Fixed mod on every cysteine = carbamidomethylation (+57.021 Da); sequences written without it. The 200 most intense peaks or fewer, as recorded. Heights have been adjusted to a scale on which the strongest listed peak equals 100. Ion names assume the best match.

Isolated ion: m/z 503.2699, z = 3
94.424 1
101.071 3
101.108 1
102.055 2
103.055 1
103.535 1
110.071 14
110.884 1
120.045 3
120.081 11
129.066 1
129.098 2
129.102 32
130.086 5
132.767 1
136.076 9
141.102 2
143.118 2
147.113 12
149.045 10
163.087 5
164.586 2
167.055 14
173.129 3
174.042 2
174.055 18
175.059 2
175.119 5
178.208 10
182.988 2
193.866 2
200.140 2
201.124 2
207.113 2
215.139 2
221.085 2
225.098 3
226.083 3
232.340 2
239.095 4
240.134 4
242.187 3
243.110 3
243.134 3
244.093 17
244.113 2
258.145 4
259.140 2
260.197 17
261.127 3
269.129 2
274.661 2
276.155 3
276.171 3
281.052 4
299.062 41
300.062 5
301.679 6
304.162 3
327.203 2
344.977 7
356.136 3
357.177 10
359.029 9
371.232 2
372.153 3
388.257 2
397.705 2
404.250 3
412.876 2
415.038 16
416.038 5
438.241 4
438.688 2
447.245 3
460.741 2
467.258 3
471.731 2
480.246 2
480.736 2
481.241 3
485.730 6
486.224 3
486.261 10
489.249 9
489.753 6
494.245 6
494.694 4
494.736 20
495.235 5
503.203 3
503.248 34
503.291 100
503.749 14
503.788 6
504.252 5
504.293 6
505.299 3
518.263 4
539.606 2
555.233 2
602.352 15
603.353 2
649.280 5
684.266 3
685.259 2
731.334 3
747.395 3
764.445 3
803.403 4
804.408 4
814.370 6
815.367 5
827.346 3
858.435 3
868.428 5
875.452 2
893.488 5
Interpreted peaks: no ion series assigned
First choice: unassigned
Measured neutral mass: 1506.788 Da

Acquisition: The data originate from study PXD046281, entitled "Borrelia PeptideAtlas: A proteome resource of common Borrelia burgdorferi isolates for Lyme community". The sample was prepared from Borreliella burgdorferi. Recorded for this sample: run type: fraction series; strain: B31-5A4; extract: total proteome, high pH reversed-phase fractionation; fraction: fraction 13.